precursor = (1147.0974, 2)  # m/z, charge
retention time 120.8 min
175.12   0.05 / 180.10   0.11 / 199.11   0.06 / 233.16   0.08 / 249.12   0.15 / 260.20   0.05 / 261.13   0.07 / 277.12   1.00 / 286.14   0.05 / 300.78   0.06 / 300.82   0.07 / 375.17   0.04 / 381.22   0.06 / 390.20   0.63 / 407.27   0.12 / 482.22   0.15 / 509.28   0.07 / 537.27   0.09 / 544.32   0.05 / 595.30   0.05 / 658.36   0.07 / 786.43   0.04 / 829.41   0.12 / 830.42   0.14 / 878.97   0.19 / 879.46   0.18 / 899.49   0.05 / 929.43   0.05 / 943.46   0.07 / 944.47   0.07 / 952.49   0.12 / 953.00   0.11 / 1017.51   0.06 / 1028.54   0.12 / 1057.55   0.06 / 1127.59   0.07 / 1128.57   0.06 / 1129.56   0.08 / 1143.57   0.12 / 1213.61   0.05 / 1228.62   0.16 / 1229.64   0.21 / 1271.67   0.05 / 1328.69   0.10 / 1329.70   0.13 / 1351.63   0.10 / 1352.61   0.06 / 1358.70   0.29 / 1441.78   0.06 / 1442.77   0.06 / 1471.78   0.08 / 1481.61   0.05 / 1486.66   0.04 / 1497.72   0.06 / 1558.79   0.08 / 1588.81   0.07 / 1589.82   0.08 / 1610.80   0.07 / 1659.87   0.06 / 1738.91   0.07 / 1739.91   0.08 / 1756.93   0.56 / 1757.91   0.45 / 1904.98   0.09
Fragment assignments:
- y2 +IK, 260.20
- y3 +F, 407.27
- y4 +H, 544.32
- y5 +N, 658.36
- y6 +Q, 786.43
- y7 +L, 899.49
- y8 +E, 1028.54
- y9 +D, 1143.57
- y10 +K, 1271.67
- y11 +S, 1358.70
- y12 +I, 1471.78
- y14 +TS, 1659.87
- y15 +P, 1756.93
- y15 2+, 878.97
- y16 2+ +F, 952.49
- b2 +FE, 277.12
- b3 +I, 390.20
- b4 +F, 537.27
- b17 2+, 1017.51
- y15-H2O, 1738.91
- y15-NH3, 1739.91
- a2, 249.12
- a4, 509.28
- int PT, 199.11
- int PTS, 286.14
Likeliest peptide: FEIFPTSISKDELQNHFIK (0.99)
Mods: none | Formula: C107H161N25O31 | Calculated mass: 2292.1790 Da | Precursor error: +0.5 ppm | Intensity explained: 53% | Cleavages seen: 15 of 18 | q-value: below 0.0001 | Protein match: UDP-glucuronosyltransferase (LOC134478834, A0ABK0L4Q8) | Residues the ladder does not order: F1-E2, T6-S7, I18-K19

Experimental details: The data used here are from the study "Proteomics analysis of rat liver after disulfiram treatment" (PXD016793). Source organism: Rattus norvegicus. Sample conditions: strain: Sprague-Dawley; material: liver; treatment: none (standard diet alone); dose: 0 mg/kg body weight; medium: standard diet; time: 12 weeks. The digest was prepared with trypsin. Run on Q Exactive, fragmented with HCD.